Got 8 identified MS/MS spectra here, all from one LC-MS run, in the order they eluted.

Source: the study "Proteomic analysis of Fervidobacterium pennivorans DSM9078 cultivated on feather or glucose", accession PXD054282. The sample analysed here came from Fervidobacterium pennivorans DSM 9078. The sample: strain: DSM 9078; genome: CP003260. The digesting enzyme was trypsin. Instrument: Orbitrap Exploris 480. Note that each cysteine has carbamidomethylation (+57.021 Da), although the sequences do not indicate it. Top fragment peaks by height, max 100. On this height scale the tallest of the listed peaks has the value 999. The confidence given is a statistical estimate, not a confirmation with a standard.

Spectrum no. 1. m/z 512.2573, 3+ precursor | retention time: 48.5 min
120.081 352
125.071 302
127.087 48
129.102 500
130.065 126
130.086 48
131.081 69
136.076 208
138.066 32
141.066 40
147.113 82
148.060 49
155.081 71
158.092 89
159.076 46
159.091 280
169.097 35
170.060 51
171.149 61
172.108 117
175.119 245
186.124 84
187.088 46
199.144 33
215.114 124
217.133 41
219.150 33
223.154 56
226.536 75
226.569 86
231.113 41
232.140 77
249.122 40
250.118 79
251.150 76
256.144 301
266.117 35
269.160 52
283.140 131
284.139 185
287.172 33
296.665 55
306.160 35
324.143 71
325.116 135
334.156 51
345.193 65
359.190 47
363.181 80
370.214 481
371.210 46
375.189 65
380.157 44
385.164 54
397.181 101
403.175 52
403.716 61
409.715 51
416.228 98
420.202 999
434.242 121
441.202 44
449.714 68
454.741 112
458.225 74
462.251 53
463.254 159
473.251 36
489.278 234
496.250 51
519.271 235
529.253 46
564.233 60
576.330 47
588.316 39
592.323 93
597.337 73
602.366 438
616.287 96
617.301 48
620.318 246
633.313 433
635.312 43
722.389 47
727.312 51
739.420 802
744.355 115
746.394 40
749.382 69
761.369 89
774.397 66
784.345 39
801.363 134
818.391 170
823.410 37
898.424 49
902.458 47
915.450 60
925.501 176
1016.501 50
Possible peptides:
1. GTKFWPGQNVGMGR	99%
Matched intensity: 44%
Observed mass: 1533.750 Da
Peak annotations: 175.12 -> y1, 232.14 -> y2, 363.18 -> y3, 420.20 -> y4, 519.27 -> y5, 633.31 -> y6, 761.37 -> y7, 818.39 -> y8, 915.45 -> y9, 458.23 -> y9²⁺, 159.08 -> b2, 287.17 -> b3, 434.24 -> b4, 620.32 -> b5, 359.19 -> b6²⁺, 774.40 -> b7, 902.46 -> b8, 1016.50 -> b9, 158.09 -> y1-NH3, 215.11 -> y2-NH3, 403.18 -> y4-NH3, 616.29 -> y6-NH3, 744.36 -> y7-NH3, 801.36 -> y8-NH3, 898.42 -> y9-NH3, 449.71 -> y9-NH3²⁺, 141.07 -> b2-H2O, 269.16 -> b3-H2O, 416.23 -> b4-H2O, 131.08 -> a2, 592.32 -> a5, 746.39 -> a7, 283.14 -> int(PGQ), 397.18 -> int(PGQN), 462.25 -> int(KFW), 496.25 -> int(PGQNV), 120.08 -> immonium F, 159.09 -> immonium W

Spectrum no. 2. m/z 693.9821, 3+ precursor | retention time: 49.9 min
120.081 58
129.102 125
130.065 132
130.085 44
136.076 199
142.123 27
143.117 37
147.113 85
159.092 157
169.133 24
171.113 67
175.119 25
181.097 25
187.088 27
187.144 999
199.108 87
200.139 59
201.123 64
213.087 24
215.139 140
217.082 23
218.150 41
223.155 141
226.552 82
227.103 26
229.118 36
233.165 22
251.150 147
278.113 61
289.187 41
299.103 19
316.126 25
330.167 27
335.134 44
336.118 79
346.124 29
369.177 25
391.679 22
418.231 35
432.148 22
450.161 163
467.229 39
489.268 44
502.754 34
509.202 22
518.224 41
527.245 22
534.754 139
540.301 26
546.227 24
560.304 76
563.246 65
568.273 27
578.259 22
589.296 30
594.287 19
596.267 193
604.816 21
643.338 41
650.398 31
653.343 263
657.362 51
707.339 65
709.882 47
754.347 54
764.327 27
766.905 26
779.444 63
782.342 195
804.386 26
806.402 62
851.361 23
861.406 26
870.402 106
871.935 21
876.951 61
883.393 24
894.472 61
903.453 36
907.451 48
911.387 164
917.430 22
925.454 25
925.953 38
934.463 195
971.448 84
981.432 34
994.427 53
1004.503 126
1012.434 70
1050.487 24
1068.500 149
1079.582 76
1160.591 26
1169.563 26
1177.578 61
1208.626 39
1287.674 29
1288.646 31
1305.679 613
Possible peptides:
1. HISEEWETPTYM[Oxidation]AAEAAK	99%
Matched intensity: 40%
Observed mass: 2078.924 Da
Peak annotations: 147.11 -> y1, 218.15 -> y2, 289.19 -> y3, 418.23 -> y4, 489.27 -> y5, 560.30 -> y6, 707.34 -> y7, 870.40 -> y8, 971.45 -> y9, 1068.50 -> y10, 534.75 -> y10²⁺, 1169.56 -> y11, 251.15 -> b2, 467.23 -> b4, 596.27 -> b5, 782.34 -> b6, 391.68 -> b6²⁺, 911.39 -> b7, 1012.43 -> b8, 129.10 -> y1-H2O, 130.09 -> y1-NH3, 200.14 -> y2-H2O, 201.12 -> y2-NH3, 643.34 -> y7-CH4SO, 806.40 -> y8-CH4SO, 907.45 -> y9-CH4SO, 1004.50 -> y10-CH4SO, 1050.49 -> y10-H2O, 502.75 -> y10-CH4SO²⁺, 578.26 -> b5-H2O, 994.43 -> b8-H2O, 223.16 -> a2, 568.27 -> a5, 754.35 -> a6, 883.39 -> a7, 346.12 -> int(SEE), 136.08 -> immonium Y, 159.09 -> immonium W
Likely interfering peptide: TIDGYNIPEGKDEFTVRK [z=3] - 215.14 -> b2, 330.17 -> b3, 650.40 -> y5, 779.44 -> y6, 894.47 -> y7, 1079.58 -> y9, 1208.63 -> y10, 1305.68 -> y11

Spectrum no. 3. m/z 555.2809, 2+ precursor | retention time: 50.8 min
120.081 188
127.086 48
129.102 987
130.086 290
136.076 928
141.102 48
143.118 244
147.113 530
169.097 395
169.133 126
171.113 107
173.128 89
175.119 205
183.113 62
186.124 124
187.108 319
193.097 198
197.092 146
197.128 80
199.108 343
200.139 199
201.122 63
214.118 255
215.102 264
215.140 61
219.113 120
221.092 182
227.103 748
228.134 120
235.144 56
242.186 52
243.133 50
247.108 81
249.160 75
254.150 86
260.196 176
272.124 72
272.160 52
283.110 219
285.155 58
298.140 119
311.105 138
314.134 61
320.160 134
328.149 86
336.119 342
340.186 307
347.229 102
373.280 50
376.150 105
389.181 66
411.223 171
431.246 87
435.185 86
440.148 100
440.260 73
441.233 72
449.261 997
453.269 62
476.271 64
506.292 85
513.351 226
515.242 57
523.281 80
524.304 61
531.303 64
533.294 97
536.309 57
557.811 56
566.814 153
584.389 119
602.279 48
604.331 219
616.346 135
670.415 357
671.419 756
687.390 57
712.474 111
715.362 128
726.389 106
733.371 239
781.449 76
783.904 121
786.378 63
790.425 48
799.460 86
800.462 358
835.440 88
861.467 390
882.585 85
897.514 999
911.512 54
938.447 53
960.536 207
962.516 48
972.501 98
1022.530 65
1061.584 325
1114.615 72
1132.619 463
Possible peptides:
1. M[Oxidation]YEPAELIK	99%
Matched intensity: 23%
Observed mass: 1108.547 Da
Peak annotations: 147.11 -> y1, 260.20 -> y2, 373.28 -> y3, 670.42 -> y6, 799.46 -> y7, 962.52 -> y8, 311.11 -> b2, 440.15 -> b3, 129.10 -> y1-H2O, 130.09 -> y1-NH3, 242.19 -> y2-H2O, 781.45 -> y7-H2O, 247.11 -> b2-CH4SO, 376.15 -> b3-CH4SO, 283.11 -> a2, 523.28 -> precursor-CH4SO²⁺, 136.08 -> immonium Y
Likely interfering peptide: VDGYVATVKEAGESLK [z=3] - 215.10 -> b2, 272.12 -> b3, 347.23 -> y3, 435.19 -> b4, 476.27 -> y4, 533.29 -> y5, 604.33 -> y6, 733.37 -> y7, 861.47 -> y8, 960.54 -> y9, 1061.58 -> y10, 1132.62 -> y11

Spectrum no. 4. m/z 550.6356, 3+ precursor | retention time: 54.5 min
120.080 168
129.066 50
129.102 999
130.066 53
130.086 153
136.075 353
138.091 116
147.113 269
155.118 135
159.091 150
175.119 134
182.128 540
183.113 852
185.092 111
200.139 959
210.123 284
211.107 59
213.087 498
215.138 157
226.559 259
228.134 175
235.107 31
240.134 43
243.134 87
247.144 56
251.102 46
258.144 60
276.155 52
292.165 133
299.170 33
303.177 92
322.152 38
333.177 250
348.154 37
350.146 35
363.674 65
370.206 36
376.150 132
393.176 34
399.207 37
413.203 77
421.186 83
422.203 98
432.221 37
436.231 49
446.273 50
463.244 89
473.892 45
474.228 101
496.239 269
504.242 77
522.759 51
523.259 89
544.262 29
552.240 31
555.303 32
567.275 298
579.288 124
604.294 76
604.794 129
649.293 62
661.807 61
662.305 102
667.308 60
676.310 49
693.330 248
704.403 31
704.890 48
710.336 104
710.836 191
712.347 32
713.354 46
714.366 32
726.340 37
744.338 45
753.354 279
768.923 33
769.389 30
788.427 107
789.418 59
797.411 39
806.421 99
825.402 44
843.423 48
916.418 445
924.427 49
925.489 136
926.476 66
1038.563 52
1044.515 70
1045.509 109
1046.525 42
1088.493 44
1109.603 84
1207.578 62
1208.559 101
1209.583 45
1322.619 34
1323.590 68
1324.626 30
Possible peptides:
1. IENALALHNIDATVR	90%
Matched intensity: 8%
Observed mass: 1648.885 Da
Peak annotations: 175.12 -> y1, 446.27 -> y4, 788.43 -> y7, 925.49 -> y8, 463.24 -> y8²⁺, 1038.56 -> y9, 1109.60 -> y10, 555.30 -> y10²⁺, 704.40 -> y13²⁺, 768.92 -> y14²⁺, 243.13 -> b2, 215.14 -> a2
Likely interfering peptide: QVPDYKYWAYGEK [z=3] - 147.11 -> y1, 228.13 -> b2, 276.16 -> y2, 333.18 -> y3, 496.24 -> y4, 567.28 -> y5, 753.35 -> y6, 916.42 -> y7, 1044.52 -> y8, 1207.58 -> y9

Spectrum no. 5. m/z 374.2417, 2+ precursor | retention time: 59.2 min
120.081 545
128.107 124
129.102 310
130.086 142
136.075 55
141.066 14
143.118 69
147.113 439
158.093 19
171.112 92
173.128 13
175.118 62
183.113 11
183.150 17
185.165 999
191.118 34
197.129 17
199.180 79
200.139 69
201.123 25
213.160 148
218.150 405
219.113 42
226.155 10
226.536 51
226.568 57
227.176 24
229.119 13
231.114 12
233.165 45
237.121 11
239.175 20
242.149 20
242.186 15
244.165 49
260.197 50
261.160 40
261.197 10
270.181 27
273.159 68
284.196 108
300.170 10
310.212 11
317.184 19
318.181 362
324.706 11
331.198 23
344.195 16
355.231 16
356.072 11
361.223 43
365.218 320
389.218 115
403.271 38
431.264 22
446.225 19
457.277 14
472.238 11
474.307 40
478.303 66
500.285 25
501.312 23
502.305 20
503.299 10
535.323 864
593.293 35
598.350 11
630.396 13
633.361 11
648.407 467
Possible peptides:
1. VLGLFAK	99%
Matched intensity: 83%
Observed mass: 746.469 Da
Peak annotations: 147.11 -> y1, 218.15 -> y2, 365.22 -> y3, 478.30 -> y4, 535.32 -> y5, 648.41 -> y6, 324.71 -> y6²⁺, 213.16 -> b2, 270.18 -> b3, 129.10 -> y1-H2O, 130.09 -> y1-NH3, 200.14 -> y2-H2O, 201.12 -> y2-NH3, 185.17 -> a2, 242.19 -> a3, 143.12 -> int(LG-CO), 171.11 -> int(LG), 191.12 -> int(FA-CO), 219.11 -> int(FA), 233.17 -> int(LF-CO), 261.16 -> int(LF), 284.20 -> int(LGL), 318.18 -> int(GLF), 389.22 -> int(GLFA), 431.26 -> int(LGLF), 120.08 -> immonium F

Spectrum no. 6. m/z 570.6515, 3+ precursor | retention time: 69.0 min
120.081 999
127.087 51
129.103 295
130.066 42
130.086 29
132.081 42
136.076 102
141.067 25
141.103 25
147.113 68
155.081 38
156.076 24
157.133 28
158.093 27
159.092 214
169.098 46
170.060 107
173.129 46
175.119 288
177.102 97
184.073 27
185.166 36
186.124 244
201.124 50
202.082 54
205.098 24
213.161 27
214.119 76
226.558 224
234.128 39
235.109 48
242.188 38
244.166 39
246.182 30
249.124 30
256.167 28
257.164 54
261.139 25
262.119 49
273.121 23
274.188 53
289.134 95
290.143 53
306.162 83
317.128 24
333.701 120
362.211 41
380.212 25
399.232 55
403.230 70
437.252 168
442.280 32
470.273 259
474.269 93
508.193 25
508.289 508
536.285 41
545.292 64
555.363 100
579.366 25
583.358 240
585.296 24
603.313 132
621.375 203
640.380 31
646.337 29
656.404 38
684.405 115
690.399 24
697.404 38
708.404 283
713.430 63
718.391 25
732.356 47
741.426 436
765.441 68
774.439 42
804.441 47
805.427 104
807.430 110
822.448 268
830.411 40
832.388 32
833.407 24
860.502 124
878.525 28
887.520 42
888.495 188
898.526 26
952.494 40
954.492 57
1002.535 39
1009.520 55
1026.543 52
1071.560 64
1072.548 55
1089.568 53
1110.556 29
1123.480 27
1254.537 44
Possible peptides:
1. RIEAITGFNSLAYVR	99%
Matched intensity: 64%
Observed mass: 1708.933 Da
Peak annotations: 175.12 -> y1, 274.19 -> y2, 437.25 -> y3, 508.29 -> y4, 621.38 -> y5, 708.40 -> y6, 822.45 -> y7, 1026.54 -> y9, 399.23 -> b3, 470.27 -> b4, 583.36 -> b5, 684.41 -> b6, 741.43 -> b7, 888.50 -> b8, 1002.54 -> b9, 1089.57 -> b10, 545.29 -> b10²⁺, 158.09 -> y1-NH3, 257.16 -> y2-NH3, 690.40 -> y6-H2O, 804.44 -> y7-H2O, 805.43 -> y7-NH3, 952.49 -> y8-NH3, 1009.52 -> y9-NH3, 1110.56 -> y10-NH3, 127.09 -> b2-NH3²⁺, 333.70 -> b6-H2O²⁺, 362.21 -> b7-H2O²⁺, 1071.56 -> b10-H2O, 1072.55 -> b10-NH3, 536.29 -> b10-H2O²⁺, 442.28 -> a4, 555.36 -> a5, 713.43 -> a7, 860.50 -> a8, 173.13 -> int(SL-CO), 177.10 -> int(GF-CO), 184.07 -> int(NS-H2O), 201.12 -> int(SL), 202.08 -> int(NS), 205.10 -> int(GF), 235.11 -> int(AY), 262.12 -> int(FN), 120.08 -> immonium F, 136.08 -> immonium Y

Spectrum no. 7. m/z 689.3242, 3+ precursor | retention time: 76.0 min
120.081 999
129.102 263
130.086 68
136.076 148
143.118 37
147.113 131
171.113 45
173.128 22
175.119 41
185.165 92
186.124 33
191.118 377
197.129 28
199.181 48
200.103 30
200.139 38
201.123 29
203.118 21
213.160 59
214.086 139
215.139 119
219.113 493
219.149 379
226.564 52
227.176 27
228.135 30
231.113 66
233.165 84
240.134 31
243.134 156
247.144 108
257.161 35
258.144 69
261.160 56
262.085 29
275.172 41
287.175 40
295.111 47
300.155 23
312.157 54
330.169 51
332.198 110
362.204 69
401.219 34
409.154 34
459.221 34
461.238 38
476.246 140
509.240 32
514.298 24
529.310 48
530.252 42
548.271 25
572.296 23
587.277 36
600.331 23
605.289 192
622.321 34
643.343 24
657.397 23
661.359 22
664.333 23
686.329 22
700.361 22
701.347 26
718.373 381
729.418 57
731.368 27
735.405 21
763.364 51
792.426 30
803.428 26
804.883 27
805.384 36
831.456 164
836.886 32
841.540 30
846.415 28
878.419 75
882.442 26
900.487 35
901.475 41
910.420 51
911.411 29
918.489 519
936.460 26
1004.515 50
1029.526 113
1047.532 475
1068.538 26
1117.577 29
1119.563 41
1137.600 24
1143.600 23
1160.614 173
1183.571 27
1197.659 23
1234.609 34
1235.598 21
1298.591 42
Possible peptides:
1. FVFM[Oxidation]NLDDFEKM[Oxidation]EIQK	99%
Matched intensity: 31%
Observed mass: 2064.951 Da
Peak annotations: 147.11 -> y1, 275.17 -> y2, 664.33 -> y5, 792.43 -> y6, 461.24 -> y7²⁺, 1068.54 -> y8, 1183.57 -> y9, 1298.59 -> y10, 763.36 -> y12²⁺, 836.89 -> y13²⁺, 910.42 -> y14²⁺, 247.14 -> b2, 129.10 -> y1-H2O, 130.09 -> y1-NH3, 257.16 -> y2-H2O, 258.14 -> y2-NH3, 600.33 -> y5-CH4SO, 1119.56 -> y9-CH4SO, 731.37 -> y12-CH4SO²⁺, 804.88 -> y13-CH4SO²⁺, 878.42 -> y14-CH4SO²⁺, 219.15 -> a2, 409.15 -> int(FM[Oxidation]N), 120.08 -> immonium F, 805.38 -> y13-CH4SO²⁺ 13C
Likely interfering peptide: AFIESILENGGTK [z=2] - 219.11 -> b2, 332.20 -> b3, 362.20 -> y4, 476.25 -> y5, 548.27 -> b5, 605.29 -> y6, 661.36 -> b6, 718.37 -> y7, 831.46 -> y8, 918.49 -> y9, 1047.53 -> y10, 1160.61 -> y11

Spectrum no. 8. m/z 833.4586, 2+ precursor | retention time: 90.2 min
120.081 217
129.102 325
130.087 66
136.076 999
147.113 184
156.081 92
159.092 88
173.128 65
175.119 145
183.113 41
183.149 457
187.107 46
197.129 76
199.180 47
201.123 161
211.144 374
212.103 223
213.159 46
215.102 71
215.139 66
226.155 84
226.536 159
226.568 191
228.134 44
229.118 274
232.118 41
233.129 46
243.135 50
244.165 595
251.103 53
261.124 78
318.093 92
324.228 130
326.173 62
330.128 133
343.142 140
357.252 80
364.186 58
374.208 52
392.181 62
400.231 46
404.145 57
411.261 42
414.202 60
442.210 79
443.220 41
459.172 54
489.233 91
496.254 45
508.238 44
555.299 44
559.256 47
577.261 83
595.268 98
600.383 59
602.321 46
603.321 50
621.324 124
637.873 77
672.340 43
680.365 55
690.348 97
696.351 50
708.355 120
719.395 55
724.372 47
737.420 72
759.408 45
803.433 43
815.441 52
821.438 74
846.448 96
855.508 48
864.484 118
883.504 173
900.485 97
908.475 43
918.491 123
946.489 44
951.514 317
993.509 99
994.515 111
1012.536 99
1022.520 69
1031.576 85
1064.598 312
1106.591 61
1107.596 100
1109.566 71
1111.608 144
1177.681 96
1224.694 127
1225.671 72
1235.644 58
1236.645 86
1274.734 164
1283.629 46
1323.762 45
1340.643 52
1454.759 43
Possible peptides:
1. IDYPILSGSSLYIPK	99%
Matched intensity: 40%
Observed mass: 1664.903 Da
Peak annotations: 147.11 -> y1, 244.17 -> y2, 357.25 -> y3, 864.48 -> y8, 951.51 -> y9, 1064.60 -> y10, 1177.68 -> y11, 1274.73 -> y12, 637.87 -> y12²⁺, 229.12 -> b2, 392.18 -> b3, 489.23 -> b4, 602.32 -> b5, 946.49 -> b9, 129.10 -> y1-H2O, 130.09 -> y1-NH3, 226.16 -> y2-H2O, 201.12 -> a2, 364.19 -> a3, 918.49 -> a9, 324.23 -> int(PIL), 374.21 -> int(YPI), 411.26 -> int(PILS), 136.08 -> immonium Y